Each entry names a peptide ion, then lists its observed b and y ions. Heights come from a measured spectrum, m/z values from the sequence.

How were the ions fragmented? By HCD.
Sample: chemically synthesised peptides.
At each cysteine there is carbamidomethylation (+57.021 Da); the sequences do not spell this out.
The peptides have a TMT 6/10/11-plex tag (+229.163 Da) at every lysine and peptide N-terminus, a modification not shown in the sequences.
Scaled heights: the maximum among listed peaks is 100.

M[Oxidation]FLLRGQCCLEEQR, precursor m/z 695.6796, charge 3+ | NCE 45
175.119	92	y1
303.178	100	y2
377.206	10	b1
432.220	28	y3
497.708	1	y7 2+
524.274	13	b2
561.263	20	y4
626.331	1	b8 2+
637.358	8	b3
668.298	3	y10 2+
674.347	42	y5
706.346	4	b9 2+
724.840	3	y11 2+
750.442	3	b4
834.377	23	y6
854.917	8	y13 2+
994.408	22	y7
1122.467	7	y8
1179.488	39	y9
1561.757	3	y12

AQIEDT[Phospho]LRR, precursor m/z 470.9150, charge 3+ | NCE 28
166.114	16	y2 2+
175.119	31	y1
222.656	100	y3 2+
301.207	5	b1
331.220	3	y2
370.676	11	y5 2+
429.266	60	b2
542.350	31	b3
618.813	8	b8 2+
671.393	36	b4
740.345	3	y5
786.419	36	b5

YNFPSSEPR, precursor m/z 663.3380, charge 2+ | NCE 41
175.119	35	y1
272.172	100	y2
393.234	19	b1
488.246	3	y4
507.276	44	b2
575.278	2	y5
672.331	13	y6
751.398	2	b4
819.400	5	y7
838.430	6	b5
925.462	6	b6
933.442	7	y8
1054.504	5	b7

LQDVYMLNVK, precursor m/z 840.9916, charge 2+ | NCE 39
343.254	38	b1
376.276	75	y1
471.313	16	b2
475.344	18	y2
586.340	100	b3
589.387	23	y3
685.408	32	b4
702.471	24	y4
833.512	12	y5
848.472	39	b5
979.512	36	b6
996.575	24	y6
1092.596	18	b7
1095.643	13	y7
1206.639	21	b8

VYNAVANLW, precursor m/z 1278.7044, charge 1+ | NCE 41
205.097	1	y1
329.239	56	b1
492.302	40	b2
606.345	100	b3
677.382	51	b4
776.450	19	b5
847.488	7	b6
961.530	3	b7

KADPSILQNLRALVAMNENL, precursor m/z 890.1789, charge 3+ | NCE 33
132.102	2	y1
246.145	9	y2
375.187	1	y3
387.250	100	b3 2+
479.292	4	b5 2+
489.230	1	y4
535.834	8	b6 2+
587.428	2	b1
592.376	9	b7 2+
620.271	1	y5
656.405	5	b8 2+
713.427	3	b9 2+
769.969	2	b10 2+
773.492	19	b3
848.020	3	b11 2+
883.538	4	b12 2+
940.080	12	b13 2+
957.577	1	b5
989.614	25	b14 2+
1025.133	23	b15 2+
1070.661	1	b6
1090.653	16	b16 2+
1147.675	13	b17 2+
1212.196	13	b18 2+
1269.217	2	b19 2+
1357.726	1	y12
1485.784	1	y13
1896.037	1	y17

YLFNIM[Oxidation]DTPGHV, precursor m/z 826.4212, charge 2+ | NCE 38
255.145	100	y2
312.167	25	y3
393.234	51	b1
409.219	95	y4
506.318	54	b2
510.267	19	y5
625.294	3	y6
653.386	45	b3
767.429	96	b4
767.882	4	b11 2+
880.513	52	b5
1027.548	4	b6
1142.575	18	b7
1243.623	9	b8
1397.697	4	b10

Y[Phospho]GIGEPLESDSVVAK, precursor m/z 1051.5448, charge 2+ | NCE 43
376.276	100	y1
447.313	95	y2
473.200	74	b1
530.221	84	b2
546.381	52	y3
643.305	50	b3
645.450	14	y4
700.327	56	b4
732.482	34	y5
829.369	81	b5
847.509	6	y6
926.422	8	b6
934.541	12	y7
1039.506	7	b7
1063.583	5	y8
1168.549	8	b8
1273.720	11	y10
1370.608	5	b10

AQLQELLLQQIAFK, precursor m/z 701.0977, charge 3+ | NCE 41
301.207	5	b1
376.276	37	y1
429.266	24	b2
523.344	44	y2
542.350	26	b3
594.381	68	y3
595.379	13	y8 2+
670.409	26	b4
707.465	25	y4
799.451	100	b5
835.524	9	y5
912.535	63	b6
963.582	4	y6
1025.619	32	b7
1076.667	2	y7
1138.703	7	b8
1266.762	1	b9

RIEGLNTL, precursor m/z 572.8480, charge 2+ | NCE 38
132.102	19	y1
233.150	58	y2
343.213	21	b4 2+
347.193	3	y3
386.271	30	b1
399.755	15	b5 2+
456.777	100	b6 2+
499.355	2	b2
507.301	35	b7 2+
517.298	17	y5
628.398	11	b3
685.419	15	b4
798.503	20	b5
912.546	28	b6
1013.594	3	b7

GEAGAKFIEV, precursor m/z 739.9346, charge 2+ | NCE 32
287.192	7	b1
416.234	20	b2
486.798	25	b6 2+
487.271	11	b3
544.293	4	b4
560.332	53	b7 2+
615.330	7	b5
616.874	78	b8 2+
681.395	100	b9 2+
864.539	4	y5
935.576	2	y6
972.588	1	b6
992.598	6	y7
1063.635	7	y8
1119.656	1	b7
1192.677	2	y9